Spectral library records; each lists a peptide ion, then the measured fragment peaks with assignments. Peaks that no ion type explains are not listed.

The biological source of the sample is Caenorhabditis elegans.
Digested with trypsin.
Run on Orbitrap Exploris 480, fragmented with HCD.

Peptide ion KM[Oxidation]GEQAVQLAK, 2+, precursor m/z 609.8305
```text
129.102:90.7 y1-H2O
130.086:12.3 y1-NH3
147.112:32.1 y1
212.139:10.5 b2-CH4SO
218.148:33.5 y2
316.128:59.4 b3-NH3
331.233:15.8 y3
380.684:10.8 b7²⁺
459.288:12.0 y4
577.828:100.0 prec-CH4SO²⁺
629.393:8.8 y6
824.422:11.3 b8-CH4SO
888.422:17.6 b8
937.504:15.8 b9-CH4SO
943.517:40.0 y9
1001.502:12.2 b9
1002.513:12.4 b9 isotope
1090.546:27.4 y10
```
How sure: secure